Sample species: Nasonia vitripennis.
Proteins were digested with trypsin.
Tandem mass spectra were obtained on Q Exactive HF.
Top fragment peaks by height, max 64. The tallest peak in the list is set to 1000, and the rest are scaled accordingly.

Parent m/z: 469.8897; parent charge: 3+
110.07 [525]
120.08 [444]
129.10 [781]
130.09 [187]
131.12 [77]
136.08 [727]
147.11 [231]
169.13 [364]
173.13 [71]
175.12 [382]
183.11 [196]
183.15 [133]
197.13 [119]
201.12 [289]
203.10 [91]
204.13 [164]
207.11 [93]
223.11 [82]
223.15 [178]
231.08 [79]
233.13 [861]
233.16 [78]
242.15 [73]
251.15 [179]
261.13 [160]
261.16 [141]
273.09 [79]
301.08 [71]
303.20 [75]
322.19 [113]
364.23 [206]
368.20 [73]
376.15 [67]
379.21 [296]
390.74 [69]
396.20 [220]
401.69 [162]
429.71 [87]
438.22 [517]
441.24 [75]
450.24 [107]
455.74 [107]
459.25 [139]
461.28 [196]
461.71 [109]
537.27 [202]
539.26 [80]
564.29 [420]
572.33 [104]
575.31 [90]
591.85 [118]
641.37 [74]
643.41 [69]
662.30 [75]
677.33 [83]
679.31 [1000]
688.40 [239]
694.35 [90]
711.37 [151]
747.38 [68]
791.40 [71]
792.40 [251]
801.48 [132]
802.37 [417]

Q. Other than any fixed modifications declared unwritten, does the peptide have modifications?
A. No, none.

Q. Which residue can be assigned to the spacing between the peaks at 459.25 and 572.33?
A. Gap of 113.08 observed, consistent with residue mass 113.08 for leucine or isoleucine (L/I).

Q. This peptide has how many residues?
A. Length: 11 residues.

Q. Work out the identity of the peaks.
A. y1 at 175.12, y3 at 459.25, y4 at 572.33, y7^2+ at 455.74, y8^2+ at 537.27, imm H at 110.07, imm F at 120.08, imm Y at 136.08

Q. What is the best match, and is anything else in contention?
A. NGYYNSHIFHR - 99%
Probably mixed in: M[+15.9949]LDNAGFR (2+), giving b2 at 261.13, y2 at 322.19, y3 at 379.21, y5 at 564.29, y6 at 679.31, y7 at 792.40